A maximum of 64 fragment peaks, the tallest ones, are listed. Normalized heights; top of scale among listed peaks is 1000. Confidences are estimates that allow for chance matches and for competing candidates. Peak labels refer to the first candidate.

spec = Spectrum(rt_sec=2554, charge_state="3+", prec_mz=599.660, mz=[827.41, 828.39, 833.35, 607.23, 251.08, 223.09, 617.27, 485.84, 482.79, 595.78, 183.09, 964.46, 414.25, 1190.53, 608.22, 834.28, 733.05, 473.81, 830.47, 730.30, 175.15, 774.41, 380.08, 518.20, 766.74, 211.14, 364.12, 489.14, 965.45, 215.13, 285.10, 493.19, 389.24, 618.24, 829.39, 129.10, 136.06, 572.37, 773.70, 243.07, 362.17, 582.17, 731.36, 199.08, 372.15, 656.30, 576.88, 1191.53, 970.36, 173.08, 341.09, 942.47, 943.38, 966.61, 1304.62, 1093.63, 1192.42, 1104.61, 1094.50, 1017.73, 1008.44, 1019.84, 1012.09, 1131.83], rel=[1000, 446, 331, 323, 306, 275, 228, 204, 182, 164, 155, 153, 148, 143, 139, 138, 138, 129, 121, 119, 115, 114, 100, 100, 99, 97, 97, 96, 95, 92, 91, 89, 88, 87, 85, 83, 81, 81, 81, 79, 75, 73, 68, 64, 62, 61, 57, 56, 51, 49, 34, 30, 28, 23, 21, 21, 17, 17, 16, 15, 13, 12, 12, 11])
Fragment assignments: y1+ (175.15); y3+ (389.24); y4+ (518.20); y5+ (617.27); y6+ (730.30); y7+ (827.41); y7++ (414.25); y8+ (964.46); y8++ (482.79); y9+ (1093.63); y10+ (1190.53); y10++ (595.78); y11+ (1304.62); y13++ (774.41); y14++ (830.47); b2+ (251.08); b3+ (380.08); b4+ (493.19); b5+ (607.23); b7+ (833.35); b8+ (970.36); b8++ (485.84); y3-NH3+ (372.15); b3-H2O+ (362.17); a2+ (223.09); b5+ isotope (608.22); y5+ isotope (618.24); y6+ isotope (731.36); y7+ isotope (828.39); b7+ isotope (834.28); y8+ isotope (965.45); y9+ isotope (1094.50); y10+ isotope (1191.53)
Best candidate: HLEINPEHPIVETLR (prob. 99%)
Modifications: none
Molecular formula: C80H129N23O24
Calculated mass: 1795.9581 Da
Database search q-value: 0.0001
Order not shown by the fragments: T13-L14

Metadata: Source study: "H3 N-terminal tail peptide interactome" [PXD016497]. Organism of origin: Xenopus laevis. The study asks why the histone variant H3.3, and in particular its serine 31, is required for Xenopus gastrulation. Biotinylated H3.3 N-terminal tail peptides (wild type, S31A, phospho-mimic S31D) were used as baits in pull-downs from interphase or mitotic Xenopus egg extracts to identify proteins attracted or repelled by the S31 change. Experimental condition: material: egg extract; extract: biotinylated H3.3 N-terminal tail peptide pull-down, streptavidin beads. Protease: trypsin. Mass spectrometer: Orbitrap Fusion. Fragmentation method: HCD. Fragments were measured at unit resolution, so match them within 0.5 m/z.